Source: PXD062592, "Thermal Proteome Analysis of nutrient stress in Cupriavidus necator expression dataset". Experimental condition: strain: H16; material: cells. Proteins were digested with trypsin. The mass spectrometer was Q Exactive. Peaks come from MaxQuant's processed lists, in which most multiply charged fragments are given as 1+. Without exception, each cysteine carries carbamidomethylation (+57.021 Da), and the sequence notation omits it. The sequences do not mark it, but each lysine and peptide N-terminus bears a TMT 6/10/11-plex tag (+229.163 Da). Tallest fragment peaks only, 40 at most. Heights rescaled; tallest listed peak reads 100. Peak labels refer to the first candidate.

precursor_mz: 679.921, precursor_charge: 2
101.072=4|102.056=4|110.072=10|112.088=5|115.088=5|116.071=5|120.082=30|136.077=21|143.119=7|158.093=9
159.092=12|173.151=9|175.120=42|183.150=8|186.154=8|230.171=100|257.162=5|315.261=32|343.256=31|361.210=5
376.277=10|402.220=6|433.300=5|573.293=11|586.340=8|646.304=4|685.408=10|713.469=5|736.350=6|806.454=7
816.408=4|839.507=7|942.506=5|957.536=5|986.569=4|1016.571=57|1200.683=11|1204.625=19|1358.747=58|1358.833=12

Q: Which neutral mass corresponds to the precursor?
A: 1357.827 Da, which is the difference m/z − 1.00728 multiplied by 2.

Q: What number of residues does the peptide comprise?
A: Its length is 10 residues.

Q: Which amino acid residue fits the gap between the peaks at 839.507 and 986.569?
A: The observed gap, 147.062, agrees with the residue mass of phenylalanine (F), 147.068.

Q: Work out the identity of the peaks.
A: 175.120 = y1 +R | 806.454 = y7 | 1016.571 = y9 +PI | 343.256 = b1 +L | 839.507 = b6 | 986.569 = b7 +F | 158.093 = y1-NH3 | 257.162 = y2-NH3 | 315.261 = a1 | 1358.833 = precursor | 120.082 = Imm-F

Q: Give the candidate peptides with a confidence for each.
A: LPIATNFVVR - 99%

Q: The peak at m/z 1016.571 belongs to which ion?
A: Ion y9 is the peak at m/z 1016.571: the last 9 residues (PIATNFVVR), charge 1+.

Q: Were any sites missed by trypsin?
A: No site was missed.

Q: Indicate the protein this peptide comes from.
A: Large ribosomal subunit protein uL16 (rplP, Q0K626), residues 125 to 134.

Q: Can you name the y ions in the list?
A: y1, y7 and y9.